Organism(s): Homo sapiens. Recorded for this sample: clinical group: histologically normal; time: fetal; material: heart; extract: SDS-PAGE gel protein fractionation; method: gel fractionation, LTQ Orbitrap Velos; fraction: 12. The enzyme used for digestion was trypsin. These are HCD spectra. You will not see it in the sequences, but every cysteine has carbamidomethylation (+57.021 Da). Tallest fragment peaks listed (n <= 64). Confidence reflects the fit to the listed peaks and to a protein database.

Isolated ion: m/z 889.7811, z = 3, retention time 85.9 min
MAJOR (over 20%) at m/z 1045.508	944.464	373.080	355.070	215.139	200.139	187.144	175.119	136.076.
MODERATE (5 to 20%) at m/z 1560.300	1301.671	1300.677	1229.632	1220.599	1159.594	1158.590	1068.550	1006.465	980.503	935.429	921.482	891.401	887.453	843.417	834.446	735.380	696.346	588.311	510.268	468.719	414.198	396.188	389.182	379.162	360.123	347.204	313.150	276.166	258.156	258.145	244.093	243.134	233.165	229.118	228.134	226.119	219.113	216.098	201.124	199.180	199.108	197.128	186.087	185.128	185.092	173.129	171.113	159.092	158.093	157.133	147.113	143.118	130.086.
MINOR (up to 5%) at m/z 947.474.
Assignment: TLPTNTLM[Oxidation]GFGAFAALTTFWYATR [very high, 99%]
Mods: oxidation on M8; Chemical formula: C125H183N29O34S; Calculated monoisotopic mass: 2666.3203 Da; Matched intensity: 43%; Bonds covered: 13 of 23; Taxon: Homo sapiens; Residues the ladder does not order: T1-L2, P3-A12
Fragment matches:
175.119 y_1
276.166 y_2
347.204 y_3
510.268 y_4
696.346 y_5
843.417 y_6
944.464 y_7
1045.508 y_8
1158.590 y_9
1229.632 y_10
1300.677 y_11
215.139 b_2
1220.599 b_12
158.093 y_1-NH3
258.156 y_2-H2O
197.128 b_2-H2O
187.144 a_2
313.150 internal-PTN
414.198 internal-PTNT
136.076 immonium Y
159.092 immonium W
1159.594 y_9 iso1
1301.671 y_11 iso1